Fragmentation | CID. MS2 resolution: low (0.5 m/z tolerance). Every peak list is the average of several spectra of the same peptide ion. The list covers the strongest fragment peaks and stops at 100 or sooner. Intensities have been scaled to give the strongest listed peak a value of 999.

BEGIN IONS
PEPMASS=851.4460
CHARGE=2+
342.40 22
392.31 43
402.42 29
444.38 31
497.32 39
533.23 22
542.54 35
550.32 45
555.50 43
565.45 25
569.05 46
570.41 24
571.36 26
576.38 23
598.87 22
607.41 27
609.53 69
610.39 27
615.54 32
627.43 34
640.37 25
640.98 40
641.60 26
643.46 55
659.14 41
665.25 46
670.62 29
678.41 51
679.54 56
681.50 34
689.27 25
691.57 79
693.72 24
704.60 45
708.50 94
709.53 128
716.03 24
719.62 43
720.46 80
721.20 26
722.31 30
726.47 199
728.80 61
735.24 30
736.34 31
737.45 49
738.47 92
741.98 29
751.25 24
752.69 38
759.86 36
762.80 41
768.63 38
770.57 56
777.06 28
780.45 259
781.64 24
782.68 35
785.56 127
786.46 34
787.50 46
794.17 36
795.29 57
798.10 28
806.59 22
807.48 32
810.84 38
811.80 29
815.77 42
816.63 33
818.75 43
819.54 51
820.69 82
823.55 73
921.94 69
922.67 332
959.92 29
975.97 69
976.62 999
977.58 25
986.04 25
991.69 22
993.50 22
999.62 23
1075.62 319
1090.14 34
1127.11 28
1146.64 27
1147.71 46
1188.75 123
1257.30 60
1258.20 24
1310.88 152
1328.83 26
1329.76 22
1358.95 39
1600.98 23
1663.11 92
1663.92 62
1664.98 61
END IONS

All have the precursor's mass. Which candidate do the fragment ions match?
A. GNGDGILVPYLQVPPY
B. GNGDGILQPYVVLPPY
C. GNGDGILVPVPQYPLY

C, i.e. GNGDGILVPVPQYPLY. Per candidate, the matched b and y ions number 9 for A, 4 for B and 13 for C.

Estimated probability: 99%
Identified fragments:
- y8, 976.62
- b10, 922.67
- y9, 1075.62
- y6, 780.45
- b8, 726.47
- b13, 1310.88
- b8-NH3, 709.53
- y10, 1188.75
- b8-H2O, 708.50
- b9, 823.55
- b12, 1147.71
- y4, 555.50
- y3, 392.31
- b6-NH3, 497.32
- y12, 1358.95
- b7, 627.43
- y8 isotope, 977.58
- y6 isotope, 781.64
- a11, 991.69